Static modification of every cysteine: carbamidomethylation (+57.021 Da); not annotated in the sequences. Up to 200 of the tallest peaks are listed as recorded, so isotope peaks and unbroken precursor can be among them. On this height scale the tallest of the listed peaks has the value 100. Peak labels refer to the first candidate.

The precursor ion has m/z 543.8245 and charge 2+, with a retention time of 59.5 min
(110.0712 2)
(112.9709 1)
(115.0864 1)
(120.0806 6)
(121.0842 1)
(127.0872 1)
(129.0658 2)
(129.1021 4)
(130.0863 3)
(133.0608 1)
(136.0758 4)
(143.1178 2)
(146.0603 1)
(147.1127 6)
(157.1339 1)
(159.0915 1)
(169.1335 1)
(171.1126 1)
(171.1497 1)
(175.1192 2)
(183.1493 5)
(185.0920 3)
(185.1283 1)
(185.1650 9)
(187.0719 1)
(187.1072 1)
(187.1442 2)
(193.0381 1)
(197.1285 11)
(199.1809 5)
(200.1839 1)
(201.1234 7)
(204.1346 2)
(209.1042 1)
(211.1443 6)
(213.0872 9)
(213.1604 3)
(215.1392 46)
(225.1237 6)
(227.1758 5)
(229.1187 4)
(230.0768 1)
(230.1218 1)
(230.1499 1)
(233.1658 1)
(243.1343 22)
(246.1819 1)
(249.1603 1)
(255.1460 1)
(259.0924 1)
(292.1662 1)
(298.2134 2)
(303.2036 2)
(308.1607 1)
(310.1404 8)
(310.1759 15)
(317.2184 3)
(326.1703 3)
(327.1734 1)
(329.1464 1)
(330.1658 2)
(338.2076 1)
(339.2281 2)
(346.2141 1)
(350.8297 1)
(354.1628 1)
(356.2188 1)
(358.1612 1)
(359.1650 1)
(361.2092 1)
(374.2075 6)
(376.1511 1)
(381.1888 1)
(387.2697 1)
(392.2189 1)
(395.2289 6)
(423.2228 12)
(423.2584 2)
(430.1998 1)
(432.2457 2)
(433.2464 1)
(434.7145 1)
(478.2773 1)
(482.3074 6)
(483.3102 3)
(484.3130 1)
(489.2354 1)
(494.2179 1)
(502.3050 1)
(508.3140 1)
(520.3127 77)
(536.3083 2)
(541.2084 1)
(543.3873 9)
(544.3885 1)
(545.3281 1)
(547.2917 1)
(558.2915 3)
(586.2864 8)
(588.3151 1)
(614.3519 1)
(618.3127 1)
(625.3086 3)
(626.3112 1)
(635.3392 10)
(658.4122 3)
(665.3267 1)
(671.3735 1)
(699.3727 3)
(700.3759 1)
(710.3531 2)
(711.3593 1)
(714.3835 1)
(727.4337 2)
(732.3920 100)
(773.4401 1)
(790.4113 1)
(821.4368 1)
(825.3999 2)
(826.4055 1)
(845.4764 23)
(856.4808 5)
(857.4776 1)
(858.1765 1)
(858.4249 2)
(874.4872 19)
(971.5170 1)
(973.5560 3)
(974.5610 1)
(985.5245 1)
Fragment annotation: 874.4872 y8, 185.1650 a2, 147.1127 y1, 856.4808 y8-H2O, 129.1021 y1-H2O, 973.5560 y9, 130.0863 y1-NH3, 213.1604 b2, 658.4122 y6, 432.2457 y4, 303.2036 y3, 478.2773 y9-H2O 2+, 773.4401 y7, 857.4776 y8-H2O 13C, 246.1819 y2, 433.2464 y4 13C, 974.5610 y9 13C
Top candidate: IVTDLIEGVK
Estimated confidence: 90%
Chemical formula: C49H87N11O16
Monoisotopic mass: 1085.6332 Da
Explained intensity: 11%
Bond coverage: 8 of 9
Precursor neutral mass: 1085.634 Da
Stretches of unproven order: none

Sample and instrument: Proteins were proteolysed with trypsin. Acquisition instrument: Orbitrap Exploris 480.